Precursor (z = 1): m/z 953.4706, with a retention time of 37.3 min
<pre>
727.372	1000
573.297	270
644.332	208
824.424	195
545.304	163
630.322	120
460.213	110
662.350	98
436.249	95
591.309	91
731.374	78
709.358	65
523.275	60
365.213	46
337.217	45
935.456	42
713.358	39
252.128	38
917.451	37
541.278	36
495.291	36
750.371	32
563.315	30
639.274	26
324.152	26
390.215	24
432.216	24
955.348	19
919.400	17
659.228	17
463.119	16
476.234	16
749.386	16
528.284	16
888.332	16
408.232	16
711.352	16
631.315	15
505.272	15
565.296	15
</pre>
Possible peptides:
1) EPPPGLASW (99%)
Modified residues: none | Elemental formula: C45H64N10O13 | Protein: Acyl-coenzyme A diphosphatase NUDT19 (NUDT19, A8MXV4) | Taxon: Homo sapiens | Order not fixed by the main ion series: P4-L6
Ion assignments: y6 630.32 | y7 727.37 | y8 824.42 | b3 324.15 | b6 591.31 | b7 662.35 | b8 749.39 | y7-H2O 709.36 | b5-H2O 460.21 | b6-H2O 573.30 | b7-H2O 644.33 | b8-H2O 731.37 | a6 563.32 | p-H2O 935.46 | int. PPG 252.13 | int. PPGL 365.21 | int. PPGLA 436.25 | y6 iso1 631.32

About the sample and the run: This one is from Homo sapiens. The sample: material: pleural effusion cells; clinical group: epithelioid malignant pleural mesothelioma; extract: HLA class I peptides (W6/32 immunoprecipitation). These peptides were analyzed without prior protease digestion. The data come from Bruker Daltonics timsTOF series.